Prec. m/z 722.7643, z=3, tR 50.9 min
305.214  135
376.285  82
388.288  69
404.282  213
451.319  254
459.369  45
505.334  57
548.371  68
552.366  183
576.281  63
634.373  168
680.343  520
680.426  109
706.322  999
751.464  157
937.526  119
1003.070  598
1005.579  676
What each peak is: 305.214 (cleaved tag), 376.285 (a(1)), 404.282 (b(1)), 451.319 (y(1)), 505.334 (b(2)), 552.366 (y(2)), 634.373 (b(3)), 680.426 (y(3)), 751.464 (y(4)), 937.526 (y(6))
Assignment: [+304.2071]-VTENLRVLGEAQTK[+304.2071]
Estimated probability: 99%
Lower-ranked matches: none
Modified residues: a TMTpro tag on the N-terminus and a TMTpro tag on K14
Molecular formula: C82[13C]14H166N22[15N]4O29
Theoretical neutral mass: 2165.2665 Da
Bonds covered: 8 of 13
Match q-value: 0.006

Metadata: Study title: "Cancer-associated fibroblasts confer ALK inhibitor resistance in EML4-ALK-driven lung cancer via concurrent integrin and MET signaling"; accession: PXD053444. This sample is of Homo sapiens origin. Conditions of this sample: run type: fraction series; extract: whole proteome (no phospho-enrichment); tmt channels: vehicle (DMSO) or ALK inhibitor (AL1), monoculture or coculture with fibroblasts, 4 replicates each; fraction: 18. The protease used was trypsin. Source instrument: Q Exactive.